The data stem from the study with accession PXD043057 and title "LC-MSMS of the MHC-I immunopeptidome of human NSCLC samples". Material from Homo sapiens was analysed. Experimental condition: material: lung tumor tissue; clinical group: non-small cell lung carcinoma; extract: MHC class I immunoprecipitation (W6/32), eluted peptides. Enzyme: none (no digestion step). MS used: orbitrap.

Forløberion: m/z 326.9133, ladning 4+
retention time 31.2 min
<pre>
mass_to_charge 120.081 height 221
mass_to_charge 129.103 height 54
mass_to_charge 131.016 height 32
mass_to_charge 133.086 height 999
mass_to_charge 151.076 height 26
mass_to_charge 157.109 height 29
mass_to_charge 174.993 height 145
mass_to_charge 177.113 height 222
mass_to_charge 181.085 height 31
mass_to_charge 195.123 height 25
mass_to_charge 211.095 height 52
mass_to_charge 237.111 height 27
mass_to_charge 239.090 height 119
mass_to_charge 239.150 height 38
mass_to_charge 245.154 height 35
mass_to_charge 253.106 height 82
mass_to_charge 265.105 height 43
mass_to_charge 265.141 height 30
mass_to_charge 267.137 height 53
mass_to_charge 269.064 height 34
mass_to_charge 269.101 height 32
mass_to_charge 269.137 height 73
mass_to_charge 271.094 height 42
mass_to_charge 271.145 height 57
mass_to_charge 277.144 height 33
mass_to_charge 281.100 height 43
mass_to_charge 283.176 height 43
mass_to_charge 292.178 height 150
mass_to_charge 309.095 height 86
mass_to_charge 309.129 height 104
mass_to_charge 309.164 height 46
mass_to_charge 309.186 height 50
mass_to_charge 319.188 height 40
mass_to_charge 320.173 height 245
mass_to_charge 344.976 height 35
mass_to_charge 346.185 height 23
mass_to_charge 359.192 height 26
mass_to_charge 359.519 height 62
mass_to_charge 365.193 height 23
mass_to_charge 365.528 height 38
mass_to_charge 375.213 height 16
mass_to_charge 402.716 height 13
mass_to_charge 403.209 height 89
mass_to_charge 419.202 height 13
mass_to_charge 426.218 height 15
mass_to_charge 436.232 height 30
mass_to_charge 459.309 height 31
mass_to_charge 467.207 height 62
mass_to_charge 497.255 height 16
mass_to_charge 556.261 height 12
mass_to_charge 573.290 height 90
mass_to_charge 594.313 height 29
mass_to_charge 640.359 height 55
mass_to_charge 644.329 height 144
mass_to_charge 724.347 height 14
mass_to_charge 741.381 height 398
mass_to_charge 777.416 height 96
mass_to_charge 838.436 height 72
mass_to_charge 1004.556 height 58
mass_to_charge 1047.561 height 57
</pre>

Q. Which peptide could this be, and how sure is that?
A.
1) RYM[Oxidation]PPAHRNF (99%)

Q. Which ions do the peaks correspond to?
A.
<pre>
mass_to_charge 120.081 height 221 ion Imm-F
mass_to_charge 129.103 height 54 ion ?
mass_to_charge 131.016 height 32 ion ?
mass_to_charge 133.086 height 999 ion ?
mass_to_charge 151.076 height 26 ion ?
mass_to_charge 157.109 height 29 ion ?
mass_to_charge 174.993 height 145 ion ?
mass_to_charge 177.113 height 222 ion ?
mass_to_charge 181.085 height 31 ion ?
mass_to_charge 195.123 height 25 ion ?
mass_to_charge 211.095 height 52 ion ?
mass_to_charge 237.111 height 27 ion ?
mass_to_charge 239.090 height 119 ion ?
mass_to_charge 239.150 height 38 ion ?
mass_to_charge 245.154 height 35 ion ?
mass_to_charge 253.106 height 82 ion ?
mass_to_charge 265.105 height 43 ion ?
mass_to_charge 265.141 height 30 ion ?
mass_to_charge 267.137 height 53 ion ?
mass_to_charge 269.064 height 34 ion ?
mass_to_charge 269.101 height 32 ion ?
mass_to_charge 269.137 height 73 ion ?
mass_to_charge 271.094 height 42 ion ?
mass_to_charge 271.145 height 57 ion ?
mass_to_charge 277.144 height 33 ion ?
mass_to_charge 281.100 height 43 ion ?
mass_to_charge 283.176 height 43 ion ?
mass_to_charge 292.178 height 150 ion a2
mass_to_charge 309.095 height 86 ion ?
mass_to_charge 309.129 height 104 ion ?
mass_to_charge 309.164 height 46 ion ?
mass_to_charge 309.186 height 50 ion ?
mass_to_charge 319.188 height 40 ion ?
mass_to_charge 320.173 height 245 ion b2
mass_to_charge 344.976 height 35 ion ?
mass_to_charge 346.185 height 23 ion ?
mass_to_charge 359.192 height 26 ion ?
mass_to_charge 359.519 height 62 ion ?
mass_to_charge 365.193 height 23 ion ?
mass_to_charge 365.528 height 38 ion ?
mass_to_charge 375.213 height 16 ion ?
mass_to_charge 402.716 height 13 ion ?
mass_to_charge 403.209 height 89 ion b3-CH4SO
mass_to_charge 419.202 height 13 ion y3-NH3
mass_to_charge 426.218 height 15 ion ?
mass_to_charge 436.232 height 30 ion y3
mass_to_charge 459.309 height 31 ion ?
mass_to_charge 467.207 height 62 ion b3
mass_to_charge 497.255 height 16 ion ?
mass_to_charge 556.261 height 12 ion y4-NH3
mass_to_charge 573.290 height 90 ion y4
mass_to_charge 594.313 height 29 ion ?
mass_to_charge 640.359 height 55 ion ?
mass_to_charge 644.329 height 144 ion y5
mass_to_charge 724.347 height 14 ion y6-NH3
mass_to_charge 741.381 height 398 ion y6
mass_to_charge 777.416 height 96 ion ?
mass_to_charge 838.436 height 72 ion y7
mass_to_charge 1004.556 height 58 ion ?
mass_to_charge 1047.561 height 57 ion ?
</pre>

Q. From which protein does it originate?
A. Indoleamine 2,3-dioxygenase 1 (IDO1, P14902), residues 297 to 306.

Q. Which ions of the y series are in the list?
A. y3, y4, y5, y6 and y7.

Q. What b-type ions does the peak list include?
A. b2 and b3.

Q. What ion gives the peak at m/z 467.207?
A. mz=467.207; ion=b3; description=the first 3 residues (RYM), charge 1+